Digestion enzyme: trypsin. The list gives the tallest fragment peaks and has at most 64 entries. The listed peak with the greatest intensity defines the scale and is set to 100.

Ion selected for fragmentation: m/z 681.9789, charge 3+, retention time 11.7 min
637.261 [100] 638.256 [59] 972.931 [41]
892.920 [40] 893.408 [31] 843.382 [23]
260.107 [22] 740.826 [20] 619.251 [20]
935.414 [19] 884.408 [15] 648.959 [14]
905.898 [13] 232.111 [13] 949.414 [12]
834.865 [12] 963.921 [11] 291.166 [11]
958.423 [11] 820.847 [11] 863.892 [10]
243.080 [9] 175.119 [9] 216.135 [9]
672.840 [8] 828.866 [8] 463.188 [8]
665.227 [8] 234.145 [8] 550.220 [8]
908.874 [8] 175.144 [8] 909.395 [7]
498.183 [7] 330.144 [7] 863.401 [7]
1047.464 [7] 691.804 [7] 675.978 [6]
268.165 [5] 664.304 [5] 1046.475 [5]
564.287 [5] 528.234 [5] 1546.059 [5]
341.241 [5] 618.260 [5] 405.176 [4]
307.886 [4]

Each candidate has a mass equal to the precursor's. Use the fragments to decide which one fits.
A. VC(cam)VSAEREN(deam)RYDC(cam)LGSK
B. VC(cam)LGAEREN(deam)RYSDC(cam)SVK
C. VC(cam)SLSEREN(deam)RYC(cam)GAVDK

VC(cam)VSAEREN(deam)RYDC(cam)LGSK, labeled A. How many b and y ions match? 11 for A, 4 for B and 4 for C.

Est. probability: 90%
Annotation:
216.135: y2-H2O
232.111: a2
234.145: y2
260.107: b2
291.166: y3
564.287: y5
648.959: y16+++
675.978: p-H2O+++
740.826: b12++
820.847: b13++
834.865: y14-NH3++
843.382: y14++
884.408: y15-NH3++
892.920: y15++
905.898: b15++
949.414: b16++
963.921: y16-H2O++
972.931: y16++